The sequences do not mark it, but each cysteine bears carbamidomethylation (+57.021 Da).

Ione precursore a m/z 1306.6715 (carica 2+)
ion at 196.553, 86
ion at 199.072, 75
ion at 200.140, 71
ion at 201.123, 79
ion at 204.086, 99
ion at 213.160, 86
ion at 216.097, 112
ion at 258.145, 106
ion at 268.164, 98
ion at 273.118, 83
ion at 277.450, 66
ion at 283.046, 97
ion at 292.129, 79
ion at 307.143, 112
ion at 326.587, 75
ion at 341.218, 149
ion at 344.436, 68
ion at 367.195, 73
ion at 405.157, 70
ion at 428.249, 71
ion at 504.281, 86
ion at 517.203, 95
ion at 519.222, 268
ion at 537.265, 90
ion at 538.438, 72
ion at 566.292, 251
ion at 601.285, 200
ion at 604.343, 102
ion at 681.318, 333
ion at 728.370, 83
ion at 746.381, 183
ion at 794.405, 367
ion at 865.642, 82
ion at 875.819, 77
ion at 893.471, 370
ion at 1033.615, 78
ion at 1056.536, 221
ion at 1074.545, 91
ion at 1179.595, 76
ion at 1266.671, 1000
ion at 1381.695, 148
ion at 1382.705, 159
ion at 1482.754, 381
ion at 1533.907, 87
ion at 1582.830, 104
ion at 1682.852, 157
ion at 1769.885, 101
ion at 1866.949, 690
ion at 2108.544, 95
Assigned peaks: 566.292 [y4], 681.318 [y5], 794.405 [y6], 893.471 [y7], 1056.536 [y8], 1266.671 [y10], 1381.695 [y11], 1482.754 [y12], 1682.852 [y14], 1769.885 [y15], 1866.949 [y16], 213.160 [b2], 341.218 [b3], 428.249 [b4], 746.381 [b7], 258.145 [y2-NH3], 728.370 [b7-H2O], 201.123 [internal TV], 216.097 [internal QS], 273.118 [internal QSG], 292.129 [internal YQ], 601.285 [internal PSTVTD], 1382.705 [y11 13C]
Interpretation: LVQSGFNPSTVTDPLYVLDYQQK
Confidence: 99%
Modified residues: none
Theoretical neutral mass: 2611.3170 Da
Precursor error: +4.4 ppm
Explained intensity: 69%
From protein: long-chain-fatty-acid--CoA ligase (SLC27A6, A0A671W167)
Position in protein: 597-619
Observed mass: 2611.328 Da

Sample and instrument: The origin of the sample is Sparus aurata. Conditions of this sample: material: liver; trial: net handling; time: 45 days. The protease here was trypsin. The instrument was Q Exactive.